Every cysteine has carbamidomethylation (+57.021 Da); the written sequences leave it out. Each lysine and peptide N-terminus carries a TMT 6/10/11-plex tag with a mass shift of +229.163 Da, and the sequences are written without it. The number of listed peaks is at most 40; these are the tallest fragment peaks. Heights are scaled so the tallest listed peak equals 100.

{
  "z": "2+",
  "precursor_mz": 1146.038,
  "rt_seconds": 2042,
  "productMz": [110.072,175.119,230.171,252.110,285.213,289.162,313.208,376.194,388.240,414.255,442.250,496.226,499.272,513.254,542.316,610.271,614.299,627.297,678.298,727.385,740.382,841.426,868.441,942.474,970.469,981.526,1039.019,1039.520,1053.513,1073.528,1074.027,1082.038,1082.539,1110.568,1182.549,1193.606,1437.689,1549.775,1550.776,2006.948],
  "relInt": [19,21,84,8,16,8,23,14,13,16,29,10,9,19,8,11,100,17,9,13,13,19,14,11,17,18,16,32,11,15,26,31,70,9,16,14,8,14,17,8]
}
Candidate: M(ox)EGDLNEM(ox)EIQLNHSNR - high, 99%
Modified residues: oxidation on M1 and oxidation on M8
Elemental formula: C89[13C]4H152N27[15N]O35S2
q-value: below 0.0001
Observed mass: 2290.061 Da
Annotated peaks: b4-CH4SO at 614.299, cleaved tag at 230.171, b2-CH4SO at 442.250, y1 at 175.119, b6-CH4SO at 841.426, Imm-H at 110.072, y4 at 513.254, y8 at 981.526, y5 at 627.297, b7-CH4SO at 970.469, y13-CH4SO iso1 at 1550.776, y3 at 376.194, y13-CH4SO at 1549.775, y7 at 868.441, y10-CH4SO at 1193.606, b5-CH4SO at 727.385, y6 at 740.382, y5-NH3 at 610.271, y4-NH3 at 496.226, y9 at 1110.568, b4 at 678.298, b3-CH4SO at 499.272, y2 at 289.162

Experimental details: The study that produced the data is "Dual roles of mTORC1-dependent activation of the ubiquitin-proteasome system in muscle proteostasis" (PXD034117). Sample origin: Mus musculus. Conditions of this sample: material: skeletal muscle. Digestion of the proteins employed trypsin. The data come from Q Exactive HF.